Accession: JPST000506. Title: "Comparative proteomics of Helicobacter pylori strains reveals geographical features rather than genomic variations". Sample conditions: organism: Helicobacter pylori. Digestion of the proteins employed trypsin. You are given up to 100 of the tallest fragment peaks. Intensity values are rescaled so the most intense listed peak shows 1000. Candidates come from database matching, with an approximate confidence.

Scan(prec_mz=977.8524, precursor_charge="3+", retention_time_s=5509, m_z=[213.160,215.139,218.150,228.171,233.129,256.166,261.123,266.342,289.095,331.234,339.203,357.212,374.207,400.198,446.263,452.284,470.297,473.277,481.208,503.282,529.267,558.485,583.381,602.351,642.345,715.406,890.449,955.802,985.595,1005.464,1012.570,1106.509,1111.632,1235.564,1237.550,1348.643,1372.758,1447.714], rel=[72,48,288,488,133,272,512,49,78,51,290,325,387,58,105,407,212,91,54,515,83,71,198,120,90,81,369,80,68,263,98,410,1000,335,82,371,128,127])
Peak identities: internal LV 213.160 | internal IT 215.139 | y2 218.150 | a2 228.171 | internal PY-CO 233.129 | b2 256.166 | internal PY 261.123 | internal C[+57.0215]Q 289.095 | y3 331.234 | b3-H2O 339.203 | b3 357.212 | internal PYL 374.207 | y4 446.263 | b4-H2O 452.284 | b4 470.297 | internal VPYL 473.277 | y5 503.282 | b5 583.381 | y6 602.351 | internal PYLVLE 715.406 | y8 890.449 | y9 1005.464 | b9 1012.570 | y10 1106.509 | b10 1111.632 | y11 1235.564 | y12 1348.643 | y13 1447.714
Interpretation: [+43.0058]-VITLIGKDEVPYLVLETDC[+57.0215]QVGDIAK (fairly high, 90%)
Elemental formula: C130H215N31O43S; Calculated monoisotopic mass: 2930.5311 Da; Intensity explained: 91%; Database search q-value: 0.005; Neutral mass: 2930.535 Da; Residues whose order the peaks leave open: V1-I2, G6-E9, P11-L13, C19-Q20, A25-K26